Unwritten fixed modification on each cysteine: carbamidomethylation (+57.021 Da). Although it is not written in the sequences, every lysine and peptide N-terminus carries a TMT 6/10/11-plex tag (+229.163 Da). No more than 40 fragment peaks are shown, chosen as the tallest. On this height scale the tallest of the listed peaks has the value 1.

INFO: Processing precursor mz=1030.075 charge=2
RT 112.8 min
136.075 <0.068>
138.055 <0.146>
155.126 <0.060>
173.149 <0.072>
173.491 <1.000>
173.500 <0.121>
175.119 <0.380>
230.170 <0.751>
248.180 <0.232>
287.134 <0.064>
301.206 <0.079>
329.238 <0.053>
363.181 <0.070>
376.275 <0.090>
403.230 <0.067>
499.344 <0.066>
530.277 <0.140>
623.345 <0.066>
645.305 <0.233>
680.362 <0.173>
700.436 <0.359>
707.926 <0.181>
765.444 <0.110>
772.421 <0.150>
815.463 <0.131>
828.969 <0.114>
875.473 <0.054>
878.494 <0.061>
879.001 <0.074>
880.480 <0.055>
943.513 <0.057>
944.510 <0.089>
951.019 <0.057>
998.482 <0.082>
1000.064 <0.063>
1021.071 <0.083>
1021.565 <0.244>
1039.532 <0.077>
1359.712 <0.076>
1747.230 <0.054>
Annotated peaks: {"175.119": "y1", "403.230": "y3", "700.436": "y6", "815.463": "y7", "944.510": "y8", "707.926": "y10^2", "765.444": "y11^2", "301.206": "b1", "530.277": "b3", "645.305": "b4", "1359.712": "b8", "680.362": "b8^2", "772.421": "b10^2", "828.969": "b11^2", "878.494": "b12^2", "287.134": "y2-NH3", "1021.071": "precursor-H2O^2", "1021.565": "precursor-NH3^2", "230.170": "tag ion", "879.001": "b12^2 13C"}
Hits:
1. ANDDLKEN(+0.98)IAIVER [99%]
Monoisotopic mass: 2058.1363 Da
Explained intensity: 58%
Bonds covered: 10 of 13
Neutral mass: 2058.135 Da
Stretches of unproven order: N2-D3, L5-K6, I9-A10

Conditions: The sample comes from Sus scrofa domesticus. Myocardial proteins were digested with trypsin on 30K filters and labelled with TMT10plex. Peptides were separated on a 50 cm C18 nano-column with a 300 min gradient and analysed on an Orbitrap Fusion by DDA with HCD fragmentation. Experimental condition: strain: Large White; material: myocardial tissue. Digestion of the proteins employed trypsin. The measurements used Orbitrap Fusion as the mass spectrometer and HCD for fragmentation.